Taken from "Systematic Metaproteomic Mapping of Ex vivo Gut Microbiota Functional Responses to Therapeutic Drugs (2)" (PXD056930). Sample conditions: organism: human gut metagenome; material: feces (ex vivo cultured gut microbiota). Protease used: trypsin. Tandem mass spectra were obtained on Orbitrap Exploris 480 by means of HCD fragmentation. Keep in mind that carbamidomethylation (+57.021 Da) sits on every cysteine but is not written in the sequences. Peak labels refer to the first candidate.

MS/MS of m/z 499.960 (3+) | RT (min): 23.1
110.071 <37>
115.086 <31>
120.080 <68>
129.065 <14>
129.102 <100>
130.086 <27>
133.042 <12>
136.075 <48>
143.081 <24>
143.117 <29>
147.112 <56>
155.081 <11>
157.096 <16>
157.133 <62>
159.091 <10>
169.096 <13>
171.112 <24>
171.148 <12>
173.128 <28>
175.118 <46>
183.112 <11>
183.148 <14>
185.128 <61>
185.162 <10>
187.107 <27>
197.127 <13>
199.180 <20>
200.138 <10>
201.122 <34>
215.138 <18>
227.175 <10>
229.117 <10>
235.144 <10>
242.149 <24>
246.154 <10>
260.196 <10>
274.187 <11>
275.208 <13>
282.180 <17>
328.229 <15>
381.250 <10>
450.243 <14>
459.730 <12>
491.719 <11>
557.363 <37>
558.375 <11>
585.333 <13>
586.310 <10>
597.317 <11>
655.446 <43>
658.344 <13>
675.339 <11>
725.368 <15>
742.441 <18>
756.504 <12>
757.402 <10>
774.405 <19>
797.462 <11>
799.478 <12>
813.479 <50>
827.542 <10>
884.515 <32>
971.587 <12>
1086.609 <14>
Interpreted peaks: 147.112: y1; 275.208: y2; 655.446: y6; 328.229: y6^2; 756.504: y7; 827.542: y8; 971.587: y10; 1086.609: y11; 157.096: b2; 130.086: y1-NH3; 129.102: a2; 242.149: internal GLA; 282.180: internal PAL; 381.250: internal PALV
First choice: VGLAADGSATPALVKK
Confidence: 99%
Mods: none; Theoretical neutral mass: 1496.8562 Da; Share of listed intensity explained: 26%; Order not shown by the fragments: V1-G2, L3-A5, G7-S8, P11-V14